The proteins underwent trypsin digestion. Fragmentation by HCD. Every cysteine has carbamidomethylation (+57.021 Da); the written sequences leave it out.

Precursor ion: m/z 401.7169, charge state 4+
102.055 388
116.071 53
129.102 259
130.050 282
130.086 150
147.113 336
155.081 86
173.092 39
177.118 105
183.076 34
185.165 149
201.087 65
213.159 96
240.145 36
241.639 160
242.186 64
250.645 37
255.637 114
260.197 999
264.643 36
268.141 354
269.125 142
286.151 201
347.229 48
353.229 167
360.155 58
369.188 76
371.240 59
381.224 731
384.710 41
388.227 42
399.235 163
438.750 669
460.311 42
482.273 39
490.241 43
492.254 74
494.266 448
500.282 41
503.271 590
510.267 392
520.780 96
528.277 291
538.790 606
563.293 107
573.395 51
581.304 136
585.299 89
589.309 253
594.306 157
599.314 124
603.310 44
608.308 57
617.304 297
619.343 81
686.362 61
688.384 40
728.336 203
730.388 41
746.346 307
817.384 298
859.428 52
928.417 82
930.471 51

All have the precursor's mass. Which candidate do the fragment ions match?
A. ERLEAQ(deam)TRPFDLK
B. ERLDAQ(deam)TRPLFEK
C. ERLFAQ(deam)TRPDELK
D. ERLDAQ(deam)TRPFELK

Answer: A
For the b and y ions, the match counts are 13 for A, 5 for B, 7 for C and 7 for D.

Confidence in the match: almost certain, 99%
Identified fragments:
m/z 102.06: a1
m/z 129.10: y1-H2O
m/z 130.09: y1-NH3
m/z 147.11: y1
m/z 173.09: internal-EA-CO
m/z 183.08: internal-EA-H2O
m/z 201.09: internal-EA
m/z 242.19: y2-H2O
m/z 255.64: b4-H2O++
m/z 260.20: y2
m/z 264.64: b4++
m/z 268.14: b2-H2O
m/z 269.13: b2-NH3
m/z 286.15: b2
m/z 360.16: internal-PFD
m/z 371.24: a3
m/z 381.22: b3-H2O
m/z 388.23: y6++
m/z 399.24: b3
m/z 438.75: y7++
m/z 494.27: y8-H2O++
m/z 500.28: a4
m/z 503.27: y8++
m/z 510.27: b4-H2O
m/z 528.28: b4
m/z 538.79: y9++
m/z 581.30: b5-H2O
m/z 594.31: y10-H2O++
m/z 599.31: b5
m/z 603.31: y10++
m/z 619.34: y5